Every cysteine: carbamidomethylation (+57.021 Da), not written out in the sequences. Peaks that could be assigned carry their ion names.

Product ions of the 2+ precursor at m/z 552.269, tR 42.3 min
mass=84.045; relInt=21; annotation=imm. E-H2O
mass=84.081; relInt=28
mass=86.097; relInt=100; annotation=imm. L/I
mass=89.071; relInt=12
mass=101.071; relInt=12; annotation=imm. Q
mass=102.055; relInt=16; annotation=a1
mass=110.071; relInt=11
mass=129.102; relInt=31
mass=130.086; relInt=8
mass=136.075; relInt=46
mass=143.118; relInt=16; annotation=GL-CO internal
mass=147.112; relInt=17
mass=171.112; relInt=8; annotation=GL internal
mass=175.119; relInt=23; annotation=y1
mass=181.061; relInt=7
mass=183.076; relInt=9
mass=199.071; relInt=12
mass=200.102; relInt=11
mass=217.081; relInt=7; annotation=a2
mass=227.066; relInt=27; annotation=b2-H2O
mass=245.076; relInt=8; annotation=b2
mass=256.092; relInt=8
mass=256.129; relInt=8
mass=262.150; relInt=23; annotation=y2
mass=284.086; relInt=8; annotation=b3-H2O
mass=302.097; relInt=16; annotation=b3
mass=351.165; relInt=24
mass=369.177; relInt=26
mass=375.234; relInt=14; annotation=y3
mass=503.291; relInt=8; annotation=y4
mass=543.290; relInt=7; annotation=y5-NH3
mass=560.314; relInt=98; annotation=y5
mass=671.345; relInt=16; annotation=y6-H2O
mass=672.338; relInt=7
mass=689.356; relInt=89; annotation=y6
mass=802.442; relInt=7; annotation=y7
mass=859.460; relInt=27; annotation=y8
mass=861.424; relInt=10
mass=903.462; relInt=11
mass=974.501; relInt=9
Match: EDGLEGQISR, 0.99
PTMs: none | Elemental formula: C44H74N14O19 | Theoretical neutral mass: 1102.5255 Da | Explained intensity: 65% | Bonds covered: 8 of 9 | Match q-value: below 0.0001

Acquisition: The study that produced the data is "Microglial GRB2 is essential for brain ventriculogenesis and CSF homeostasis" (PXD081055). Organism: Mus musculus. Sample conditions: material: whole brain; genotype: microglia-specific Grb2 knockout (Cx3cr1-Cre Grb2 fl/fl); health: hydrocephalus. Proteolytic enzyme: trypsin. Instrument used: Q Exactive Plus. Fragmentation used: HCD.